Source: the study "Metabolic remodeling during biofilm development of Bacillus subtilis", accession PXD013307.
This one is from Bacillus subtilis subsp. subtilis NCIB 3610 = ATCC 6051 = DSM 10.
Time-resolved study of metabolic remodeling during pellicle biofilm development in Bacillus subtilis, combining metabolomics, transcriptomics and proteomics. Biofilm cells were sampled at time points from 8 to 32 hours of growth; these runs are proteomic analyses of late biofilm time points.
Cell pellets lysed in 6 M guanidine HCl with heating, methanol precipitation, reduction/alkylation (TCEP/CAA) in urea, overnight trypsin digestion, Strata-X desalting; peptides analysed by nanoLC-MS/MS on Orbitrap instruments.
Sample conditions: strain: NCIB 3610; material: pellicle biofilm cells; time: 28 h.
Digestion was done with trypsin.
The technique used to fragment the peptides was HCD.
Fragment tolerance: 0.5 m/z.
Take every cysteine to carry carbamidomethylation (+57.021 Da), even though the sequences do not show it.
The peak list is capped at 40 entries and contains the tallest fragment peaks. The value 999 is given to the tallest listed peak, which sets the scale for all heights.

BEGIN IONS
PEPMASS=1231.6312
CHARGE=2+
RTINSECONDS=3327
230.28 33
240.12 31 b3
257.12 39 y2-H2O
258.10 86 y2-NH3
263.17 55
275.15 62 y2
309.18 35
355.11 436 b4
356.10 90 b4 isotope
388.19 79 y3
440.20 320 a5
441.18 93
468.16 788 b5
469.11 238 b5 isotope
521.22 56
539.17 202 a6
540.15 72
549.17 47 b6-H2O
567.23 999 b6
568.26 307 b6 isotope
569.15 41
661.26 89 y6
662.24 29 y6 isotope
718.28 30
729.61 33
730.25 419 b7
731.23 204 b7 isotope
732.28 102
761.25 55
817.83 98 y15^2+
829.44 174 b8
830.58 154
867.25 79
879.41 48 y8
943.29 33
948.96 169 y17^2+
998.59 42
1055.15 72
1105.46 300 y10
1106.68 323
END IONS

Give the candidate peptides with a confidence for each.
[Gln->pyro-Glu]-QAGDLVYVIGETKPEFAGSELQK
Probability correct: 99%